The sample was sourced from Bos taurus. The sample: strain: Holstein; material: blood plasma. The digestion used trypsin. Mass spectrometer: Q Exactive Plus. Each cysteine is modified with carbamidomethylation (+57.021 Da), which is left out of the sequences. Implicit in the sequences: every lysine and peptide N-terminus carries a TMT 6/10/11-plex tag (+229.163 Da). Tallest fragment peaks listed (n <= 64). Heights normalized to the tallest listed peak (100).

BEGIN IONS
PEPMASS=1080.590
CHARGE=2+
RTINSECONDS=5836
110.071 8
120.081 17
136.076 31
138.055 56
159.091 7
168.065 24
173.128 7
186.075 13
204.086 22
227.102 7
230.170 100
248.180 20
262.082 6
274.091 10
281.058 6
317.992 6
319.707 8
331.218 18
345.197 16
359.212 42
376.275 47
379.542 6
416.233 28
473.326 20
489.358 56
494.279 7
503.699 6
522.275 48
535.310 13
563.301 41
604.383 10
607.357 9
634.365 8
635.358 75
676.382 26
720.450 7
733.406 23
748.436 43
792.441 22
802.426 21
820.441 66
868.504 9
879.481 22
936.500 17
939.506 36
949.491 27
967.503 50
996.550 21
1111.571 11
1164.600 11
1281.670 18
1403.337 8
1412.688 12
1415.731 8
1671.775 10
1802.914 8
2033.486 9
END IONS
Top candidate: EYLIMGLDGATYDLK (confidence 99%)
Calculated mass: 2159.1590 Da; Backbone bonds with an ion: 12 of 14; Precursor neutral mass: 2159.165 Da; Order not fixed by the main ion series: G9-A10, T11-Y12
Ion assignments: 136.076: Y immonium | 230.170: whole tag | 331.218: a1 | 359.212: b1 | 376.275: y1 | 489.358: y2 | 494.279: a2 | 522.275: b2 | 604.383: y3 | 607.357: a3 | 635.358: b3 | 720.450: a4 | 748.436: b4 | 868.504: y5 | 879.481: b5 | 936.500: b6 | 996.550: y7 | 1111.571: y8 | 1164.600: b8 | 1281.670: y10